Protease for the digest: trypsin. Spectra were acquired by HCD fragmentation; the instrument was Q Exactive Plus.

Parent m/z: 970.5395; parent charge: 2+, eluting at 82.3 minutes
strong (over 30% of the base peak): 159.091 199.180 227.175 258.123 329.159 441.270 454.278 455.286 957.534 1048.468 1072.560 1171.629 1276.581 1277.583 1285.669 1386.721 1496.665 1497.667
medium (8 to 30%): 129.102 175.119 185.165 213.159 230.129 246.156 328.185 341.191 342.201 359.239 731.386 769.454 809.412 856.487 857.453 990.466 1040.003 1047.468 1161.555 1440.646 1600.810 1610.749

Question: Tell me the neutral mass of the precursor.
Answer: 1939.064 Da, calculated as (m/z − 1.00728) × 2.

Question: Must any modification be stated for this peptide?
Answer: No, nothing to report.

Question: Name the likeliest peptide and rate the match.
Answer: ILIDVTNVDTSTTILGHK
Confidence: 99%
Also possible: none in contention

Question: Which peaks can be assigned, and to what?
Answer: {"341.191": "y3", "454.278": "y4", "856.487": "y8", "957.534": "y9", "1072.560": "y10", "1285.669": "y12", "1386.721": "y13", "1600.810": "y15", "857.453": "y16^2", "227.175": "b2", "455.286": "b4", "1171.629": "b11", "129.102": "y1-H2O", "199.180": "a2", "328.185": "internal IDV", "342.201": "internal LID", "441.270": "internal LIDV"}

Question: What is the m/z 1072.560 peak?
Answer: The peak at m/z 1072.560 is y10: the last 10 residues (DTSTTILGHK), charge 1+.

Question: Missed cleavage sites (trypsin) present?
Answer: No missed cleavages.

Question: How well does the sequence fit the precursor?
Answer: The m/z calculates to 970.5386, so the error is +0.9 ppm.